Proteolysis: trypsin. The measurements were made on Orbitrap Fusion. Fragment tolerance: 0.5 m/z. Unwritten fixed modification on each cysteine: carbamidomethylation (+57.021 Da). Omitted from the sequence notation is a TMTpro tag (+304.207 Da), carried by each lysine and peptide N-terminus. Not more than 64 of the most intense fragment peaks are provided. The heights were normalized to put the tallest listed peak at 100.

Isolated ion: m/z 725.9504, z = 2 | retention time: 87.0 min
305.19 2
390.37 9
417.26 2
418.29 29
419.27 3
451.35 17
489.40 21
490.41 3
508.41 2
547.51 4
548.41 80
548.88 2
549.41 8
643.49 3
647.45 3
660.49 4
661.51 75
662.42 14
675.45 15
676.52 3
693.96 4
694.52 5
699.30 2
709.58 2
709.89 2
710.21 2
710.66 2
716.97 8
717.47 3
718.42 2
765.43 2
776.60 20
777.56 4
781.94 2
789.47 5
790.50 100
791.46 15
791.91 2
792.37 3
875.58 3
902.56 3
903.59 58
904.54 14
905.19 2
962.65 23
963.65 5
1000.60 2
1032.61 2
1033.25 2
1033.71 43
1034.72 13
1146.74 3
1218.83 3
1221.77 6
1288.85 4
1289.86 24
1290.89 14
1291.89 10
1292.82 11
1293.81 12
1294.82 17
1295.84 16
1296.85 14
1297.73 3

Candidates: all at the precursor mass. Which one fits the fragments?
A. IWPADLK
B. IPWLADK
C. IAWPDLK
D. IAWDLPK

D
Matches among the b and y ions: 4 for A, 4 for B, 8 for C and 12 for D.

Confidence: 99%
Explained peaks: 451.35 = y1; 548.41 = y2; 661.51 = y3; 776.60 = y4; 962.65 = y5; 1033.71 = y6; 418.29 = b1; 489.40 = b2; 675.45 = b3; 790.50 = b4; 903.59 = b5; 1000.60 = b6; 643.49 = y3-H2O; 390.37 = a1; 647.45 = a3; 875.58 = a5; 716.97 = prec-H2O 2+; 419.27 = b1 isotope; 490.41 = b2 isotope; 662.42 = y3 isotope; 676.52 = b3 isotope; 777.56 = y4 isotope; 791.46 = b4 isotope; 904.54 = b5 isotope; 963.65 = y5 isotope; 1034.72 = y6 isotope